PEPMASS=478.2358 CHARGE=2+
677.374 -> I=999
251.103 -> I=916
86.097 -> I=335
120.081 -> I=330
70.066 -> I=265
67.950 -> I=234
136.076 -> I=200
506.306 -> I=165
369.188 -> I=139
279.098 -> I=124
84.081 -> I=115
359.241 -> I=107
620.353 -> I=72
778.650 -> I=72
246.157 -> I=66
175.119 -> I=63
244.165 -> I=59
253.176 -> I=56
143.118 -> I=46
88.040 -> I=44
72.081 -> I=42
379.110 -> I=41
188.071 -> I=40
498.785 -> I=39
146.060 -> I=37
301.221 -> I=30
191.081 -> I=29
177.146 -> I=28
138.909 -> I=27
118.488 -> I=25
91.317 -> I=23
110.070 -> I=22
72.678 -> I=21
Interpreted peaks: y1 175.12, y2 246.16, y3 359.24, y4 506.31, y5 620.35, y6 677.37, b2 279.10, a1 88.04, a2 251.10, immonium L/I 86.10, immonium F 120.08, immonium Y 136.08
Matches: {"DYGNFLAR": "almost certain"}
Elemental formula: C43H62N12O13
Calculated mass: 954.4559 Da
Precursor error: +1.2 ppm
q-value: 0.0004
Precursor neutral mass: 954.457 Da

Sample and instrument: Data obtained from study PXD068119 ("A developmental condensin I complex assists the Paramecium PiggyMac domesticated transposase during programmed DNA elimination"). The analysed material came from Paramecium tetraurelia. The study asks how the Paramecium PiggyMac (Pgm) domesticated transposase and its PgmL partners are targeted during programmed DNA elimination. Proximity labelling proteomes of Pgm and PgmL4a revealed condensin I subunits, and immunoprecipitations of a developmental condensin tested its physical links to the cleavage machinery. For digestion, trypsin was used. The spectra were recorded on timsTOF Pro 2.